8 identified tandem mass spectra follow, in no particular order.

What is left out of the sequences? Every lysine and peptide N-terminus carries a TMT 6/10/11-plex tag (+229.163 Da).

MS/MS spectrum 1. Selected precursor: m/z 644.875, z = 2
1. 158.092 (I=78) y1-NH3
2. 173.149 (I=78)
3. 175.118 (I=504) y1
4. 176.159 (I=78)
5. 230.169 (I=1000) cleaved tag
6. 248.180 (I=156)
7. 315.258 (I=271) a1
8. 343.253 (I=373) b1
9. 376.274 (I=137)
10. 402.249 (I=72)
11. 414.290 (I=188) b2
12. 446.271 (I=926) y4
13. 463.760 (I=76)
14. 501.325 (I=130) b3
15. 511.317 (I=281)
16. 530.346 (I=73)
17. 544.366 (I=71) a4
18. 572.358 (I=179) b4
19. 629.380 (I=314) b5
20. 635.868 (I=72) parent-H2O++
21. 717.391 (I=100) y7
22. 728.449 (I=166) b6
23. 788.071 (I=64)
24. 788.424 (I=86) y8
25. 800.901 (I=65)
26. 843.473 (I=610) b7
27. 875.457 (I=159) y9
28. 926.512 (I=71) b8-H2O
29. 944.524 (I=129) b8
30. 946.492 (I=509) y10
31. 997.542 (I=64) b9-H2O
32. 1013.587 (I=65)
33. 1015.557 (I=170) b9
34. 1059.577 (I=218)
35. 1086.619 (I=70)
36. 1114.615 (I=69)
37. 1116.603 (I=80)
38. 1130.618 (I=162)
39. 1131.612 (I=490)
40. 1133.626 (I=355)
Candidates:
1. LASAGVDTAVR | 99%
Stretches of unproven order: none

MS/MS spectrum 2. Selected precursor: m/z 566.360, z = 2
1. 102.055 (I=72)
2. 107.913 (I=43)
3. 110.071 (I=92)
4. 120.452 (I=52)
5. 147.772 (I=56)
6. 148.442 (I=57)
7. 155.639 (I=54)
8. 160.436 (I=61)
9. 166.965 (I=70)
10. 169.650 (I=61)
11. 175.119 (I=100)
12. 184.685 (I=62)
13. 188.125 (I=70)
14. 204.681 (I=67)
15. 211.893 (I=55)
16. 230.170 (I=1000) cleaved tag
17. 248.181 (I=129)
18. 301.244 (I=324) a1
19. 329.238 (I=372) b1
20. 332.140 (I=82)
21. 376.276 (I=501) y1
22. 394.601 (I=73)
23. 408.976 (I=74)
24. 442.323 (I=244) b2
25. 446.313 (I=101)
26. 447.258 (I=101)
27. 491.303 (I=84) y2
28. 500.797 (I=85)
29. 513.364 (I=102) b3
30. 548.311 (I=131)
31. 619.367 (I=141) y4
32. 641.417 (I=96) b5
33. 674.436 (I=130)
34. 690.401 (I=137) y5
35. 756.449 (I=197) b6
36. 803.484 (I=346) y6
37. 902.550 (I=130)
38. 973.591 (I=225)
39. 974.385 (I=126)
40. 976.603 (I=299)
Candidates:
1. VLAGADK | 95%
Stretches of unproven order: G4-A5

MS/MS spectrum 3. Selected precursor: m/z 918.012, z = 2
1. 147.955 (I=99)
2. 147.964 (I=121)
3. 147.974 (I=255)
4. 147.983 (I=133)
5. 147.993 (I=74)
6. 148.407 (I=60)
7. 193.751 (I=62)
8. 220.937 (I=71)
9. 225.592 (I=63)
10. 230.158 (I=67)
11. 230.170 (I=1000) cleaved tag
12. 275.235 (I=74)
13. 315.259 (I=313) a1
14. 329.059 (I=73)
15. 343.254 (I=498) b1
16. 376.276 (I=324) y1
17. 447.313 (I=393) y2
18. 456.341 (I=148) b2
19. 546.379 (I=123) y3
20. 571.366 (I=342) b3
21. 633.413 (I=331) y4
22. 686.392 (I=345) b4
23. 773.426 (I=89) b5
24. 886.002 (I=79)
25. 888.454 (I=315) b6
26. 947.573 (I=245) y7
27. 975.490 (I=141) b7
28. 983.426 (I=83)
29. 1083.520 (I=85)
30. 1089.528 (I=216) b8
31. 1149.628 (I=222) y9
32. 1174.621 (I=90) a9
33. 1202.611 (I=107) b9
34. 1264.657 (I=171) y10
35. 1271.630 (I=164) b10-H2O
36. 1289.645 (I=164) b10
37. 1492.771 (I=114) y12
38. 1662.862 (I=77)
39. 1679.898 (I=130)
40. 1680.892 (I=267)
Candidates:
1. ILDDSDSNLSVAK | 99%
Stretches of unproven order: none

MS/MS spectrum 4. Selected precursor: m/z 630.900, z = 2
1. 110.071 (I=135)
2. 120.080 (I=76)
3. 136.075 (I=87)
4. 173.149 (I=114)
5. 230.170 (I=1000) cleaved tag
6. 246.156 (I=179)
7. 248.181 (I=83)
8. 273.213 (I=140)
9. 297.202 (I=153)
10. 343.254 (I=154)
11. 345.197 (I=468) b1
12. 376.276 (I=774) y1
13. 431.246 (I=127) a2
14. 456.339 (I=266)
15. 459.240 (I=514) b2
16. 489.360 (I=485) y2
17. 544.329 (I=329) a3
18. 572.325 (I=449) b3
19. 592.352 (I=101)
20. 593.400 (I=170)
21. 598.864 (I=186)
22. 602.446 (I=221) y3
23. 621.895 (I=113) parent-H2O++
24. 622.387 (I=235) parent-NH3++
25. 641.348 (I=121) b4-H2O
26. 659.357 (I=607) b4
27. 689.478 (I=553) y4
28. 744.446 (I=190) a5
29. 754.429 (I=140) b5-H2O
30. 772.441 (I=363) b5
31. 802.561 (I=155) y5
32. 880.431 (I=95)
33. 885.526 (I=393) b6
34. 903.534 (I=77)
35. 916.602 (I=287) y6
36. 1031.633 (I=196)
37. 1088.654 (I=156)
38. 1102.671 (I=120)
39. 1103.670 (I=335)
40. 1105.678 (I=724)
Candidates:
1. DNISILK | 99%
Stretches of unproven order: none

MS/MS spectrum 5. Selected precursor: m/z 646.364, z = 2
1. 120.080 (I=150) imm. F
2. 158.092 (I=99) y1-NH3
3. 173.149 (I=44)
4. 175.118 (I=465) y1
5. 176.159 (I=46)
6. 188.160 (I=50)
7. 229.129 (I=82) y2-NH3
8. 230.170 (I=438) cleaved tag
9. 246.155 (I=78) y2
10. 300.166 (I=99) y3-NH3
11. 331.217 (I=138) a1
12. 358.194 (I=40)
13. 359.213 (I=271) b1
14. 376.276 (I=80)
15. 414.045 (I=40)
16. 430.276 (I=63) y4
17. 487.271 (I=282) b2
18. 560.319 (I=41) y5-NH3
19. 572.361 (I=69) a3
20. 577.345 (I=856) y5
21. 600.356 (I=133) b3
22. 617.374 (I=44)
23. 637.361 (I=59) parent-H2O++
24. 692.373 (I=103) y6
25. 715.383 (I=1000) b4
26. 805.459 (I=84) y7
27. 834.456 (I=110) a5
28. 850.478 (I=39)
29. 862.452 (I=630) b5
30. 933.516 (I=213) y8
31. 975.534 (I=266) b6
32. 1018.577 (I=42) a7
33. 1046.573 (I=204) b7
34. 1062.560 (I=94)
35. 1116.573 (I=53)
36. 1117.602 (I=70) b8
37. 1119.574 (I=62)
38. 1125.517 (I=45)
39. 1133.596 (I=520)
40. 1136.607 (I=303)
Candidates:
1. EQIDFLAAR | 99%
Stretches of unproven order: none

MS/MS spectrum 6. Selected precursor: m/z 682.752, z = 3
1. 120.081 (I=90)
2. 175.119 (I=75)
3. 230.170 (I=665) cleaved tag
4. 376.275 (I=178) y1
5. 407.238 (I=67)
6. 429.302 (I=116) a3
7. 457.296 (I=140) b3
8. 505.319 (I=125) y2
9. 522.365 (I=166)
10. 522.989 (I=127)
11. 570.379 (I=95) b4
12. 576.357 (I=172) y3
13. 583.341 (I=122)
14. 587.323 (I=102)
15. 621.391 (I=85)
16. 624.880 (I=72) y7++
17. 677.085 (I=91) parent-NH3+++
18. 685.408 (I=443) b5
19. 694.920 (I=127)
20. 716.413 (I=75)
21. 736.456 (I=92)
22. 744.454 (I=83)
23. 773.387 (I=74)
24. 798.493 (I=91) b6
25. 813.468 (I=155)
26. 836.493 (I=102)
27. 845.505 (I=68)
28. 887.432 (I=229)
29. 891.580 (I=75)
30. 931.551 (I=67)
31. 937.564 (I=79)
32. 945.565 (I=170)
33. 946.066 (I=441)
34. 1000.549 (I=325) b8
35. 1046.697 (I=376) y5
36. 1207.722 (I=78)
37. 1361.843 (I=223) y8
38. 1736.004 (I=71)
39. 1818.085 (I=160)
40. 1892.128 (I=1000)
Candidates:
1. GGLLDLSDLKAEK | 99%
Stretches of unproven order: G1-L3, S7-D8, L9-K10

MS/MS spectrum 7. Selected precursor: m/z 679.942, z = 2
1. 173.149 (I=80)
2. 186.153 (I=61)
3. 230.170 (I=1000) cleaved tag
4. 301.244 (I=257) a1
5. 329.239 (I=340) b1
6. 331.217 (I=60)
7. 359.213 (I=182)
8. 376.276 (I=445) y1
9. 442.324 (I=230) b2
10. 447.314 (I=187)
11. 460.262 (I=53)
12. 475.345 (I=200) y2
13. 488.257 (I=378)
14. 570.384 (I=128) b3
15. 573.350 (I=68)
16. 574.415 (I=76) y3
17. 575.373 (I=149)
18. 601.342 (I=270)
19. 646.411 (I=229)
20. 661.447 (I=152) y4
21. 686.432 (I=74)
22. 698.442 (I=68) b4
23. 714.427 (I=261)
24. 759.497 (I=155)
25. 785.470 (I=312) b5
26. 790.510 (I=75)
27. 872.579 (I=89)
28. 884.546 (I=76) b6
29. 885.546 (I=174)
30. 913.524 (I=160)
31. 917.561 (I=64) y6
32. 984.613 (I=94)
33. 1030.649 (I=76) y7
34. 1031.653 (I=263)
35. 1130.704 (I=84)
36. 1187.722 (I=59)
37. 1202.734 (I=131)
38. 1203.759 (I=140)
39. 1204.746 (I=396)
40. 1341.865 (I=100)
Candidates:
1. VLQQSVVK | 99%
Stretches of unproven order: none

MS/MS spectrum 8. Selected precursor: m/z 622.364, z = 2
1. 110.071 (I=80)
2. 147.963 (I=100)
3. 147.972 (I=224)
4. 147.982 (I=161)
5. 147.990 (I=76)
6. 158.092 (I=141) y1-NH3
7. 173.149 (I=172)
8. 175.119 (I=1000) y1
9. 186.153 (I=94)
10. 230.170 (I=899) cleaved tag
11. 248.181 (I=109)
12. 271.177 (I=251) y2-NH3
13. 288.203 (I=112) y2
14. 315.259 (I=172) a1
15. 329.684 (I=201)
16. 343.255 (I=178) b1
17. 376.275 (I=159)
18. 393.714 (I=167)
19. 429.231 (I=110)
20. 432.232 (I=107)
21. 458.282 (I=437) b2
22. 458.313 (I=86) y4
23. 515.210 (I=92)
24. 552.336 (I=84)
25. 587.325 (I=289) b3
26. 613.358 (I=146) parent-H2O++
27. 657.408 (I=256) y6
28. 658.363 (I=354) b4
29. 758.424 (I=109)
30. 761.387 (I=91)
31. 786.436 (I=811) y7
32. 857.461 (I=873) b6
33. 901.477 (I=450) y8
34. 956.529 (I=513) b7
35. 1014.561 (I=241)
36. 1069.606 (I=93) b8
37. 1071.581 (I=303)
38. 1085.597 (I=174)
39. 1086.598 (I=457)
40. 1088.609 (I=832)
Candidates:
1. LDEAQAVLR | 99%
Stretches of unproven order: none

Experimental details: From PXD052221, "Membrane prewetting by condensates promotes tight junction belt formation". organism=Canis lupus familiaris. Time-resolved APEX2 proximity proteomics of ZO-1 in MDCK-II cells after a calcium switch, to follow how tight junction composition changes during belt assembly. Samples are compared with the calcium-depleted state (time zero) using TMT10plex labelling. enzyme=trypsin. Analysis was carried out on Orbitrap Fusion Lumos.